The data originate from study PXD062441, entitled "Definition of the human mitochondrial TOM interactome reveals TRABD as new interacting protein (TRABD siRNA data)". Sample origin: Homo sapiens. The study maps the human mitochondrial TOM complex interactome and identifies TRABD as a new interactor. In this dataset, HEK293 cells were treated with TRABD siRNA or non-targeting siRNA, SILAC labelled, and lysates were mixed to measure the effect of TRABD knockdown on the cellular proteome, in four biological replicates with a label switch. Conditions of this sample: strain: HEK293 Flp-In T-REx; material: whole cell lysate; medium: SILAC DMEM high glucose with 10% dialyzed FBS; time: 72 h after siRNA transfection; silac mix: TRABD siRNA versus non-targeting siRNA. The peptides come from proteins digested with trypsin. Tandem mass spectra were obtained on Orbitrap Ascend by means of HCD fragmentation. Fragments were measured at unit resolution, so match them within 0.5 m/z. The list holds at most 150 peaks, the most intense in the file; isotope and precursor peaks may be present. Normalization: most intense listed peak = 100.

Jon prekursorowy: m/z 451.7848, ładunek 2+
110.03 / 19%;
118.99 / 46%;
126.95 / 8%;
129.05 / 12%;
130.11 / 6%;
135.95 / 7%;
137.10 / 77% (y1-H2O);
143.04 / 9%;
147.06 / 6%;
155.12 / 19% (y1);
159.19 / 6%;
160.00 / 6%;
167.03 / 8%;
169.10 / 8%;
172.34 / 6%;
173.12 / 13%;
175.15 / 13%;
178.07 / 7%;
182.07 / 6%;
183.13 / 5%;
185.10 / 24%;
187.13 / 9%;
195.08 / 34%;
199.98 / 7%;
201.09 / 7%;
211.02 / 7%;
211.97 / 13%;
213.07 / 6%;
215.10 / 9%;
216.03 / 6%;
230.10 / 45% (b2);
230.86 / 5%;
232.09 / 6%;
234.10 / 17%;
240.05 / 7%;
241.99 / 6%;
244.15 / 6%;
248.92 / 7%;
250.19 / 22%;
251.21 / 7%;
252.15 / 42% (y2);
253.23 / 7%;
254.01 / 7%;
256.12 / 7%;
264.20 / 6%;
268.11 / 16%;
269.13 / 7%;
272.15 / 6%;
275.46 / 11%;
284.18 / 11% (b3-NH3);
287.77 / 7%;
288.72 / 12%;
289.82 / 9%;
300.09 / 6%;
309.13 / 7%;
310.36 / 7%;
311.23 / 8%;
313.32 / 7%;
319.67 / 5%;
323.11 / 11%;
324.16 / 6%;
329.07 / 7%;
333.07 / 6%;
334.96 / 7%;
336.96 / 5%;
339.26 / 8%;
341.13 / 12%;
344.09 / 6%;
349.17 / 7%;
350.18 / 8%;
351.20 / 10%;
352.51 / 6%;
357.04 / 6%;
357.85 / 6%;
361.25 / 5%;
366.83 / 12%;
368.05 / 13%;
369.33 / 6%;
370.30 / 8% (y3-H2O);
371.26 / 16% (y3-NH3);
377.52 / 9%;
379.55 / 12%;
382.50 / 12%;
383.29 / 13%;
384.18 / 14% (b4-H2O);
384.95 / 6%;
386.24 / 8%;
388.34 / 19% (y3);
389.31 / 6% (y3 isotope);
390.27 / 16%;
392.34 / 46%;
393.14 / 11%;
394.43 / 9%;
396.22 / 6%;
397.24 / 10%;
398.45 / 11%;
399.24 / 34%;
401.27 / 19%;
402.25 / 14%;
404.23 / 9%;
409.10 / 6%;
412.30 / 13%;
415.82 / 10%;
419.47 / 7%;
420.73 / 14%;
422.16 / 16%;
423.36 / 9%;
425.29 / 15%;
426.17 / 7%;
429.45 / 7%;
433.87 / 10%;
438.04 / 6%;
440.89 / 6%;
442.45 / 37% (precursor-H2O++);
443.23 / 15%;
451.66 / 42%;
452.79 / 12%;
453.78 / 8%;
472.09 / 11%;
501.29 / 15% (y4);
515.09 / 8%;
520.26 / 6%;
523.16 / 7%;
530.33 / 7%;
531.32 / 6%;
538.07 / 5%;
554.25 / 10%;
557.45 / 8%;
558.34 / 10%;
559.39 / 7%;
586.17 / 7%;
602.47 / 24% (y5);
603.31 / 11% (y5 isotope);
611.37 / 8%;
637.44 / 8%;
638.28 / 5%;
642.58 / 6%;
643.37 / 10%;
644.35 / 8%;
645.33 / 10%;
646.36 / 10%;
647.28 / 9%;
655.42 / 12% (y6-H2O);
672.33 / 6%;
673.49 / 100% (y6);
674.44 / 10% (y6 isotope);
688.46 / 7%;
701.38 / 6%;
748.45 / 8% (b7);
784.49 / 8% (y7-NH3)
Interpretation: TQATLK[+8.0142]PK[+8.0142]
How sure: firm
Mods: a heavy SILAC label on K6 and a heavy SILAC label on K8 | Calculated mass: 901.5568 Da | Error: -1.9 ppm | Intensity explained: 27% | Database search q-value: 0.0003 | Species: Homo sapiens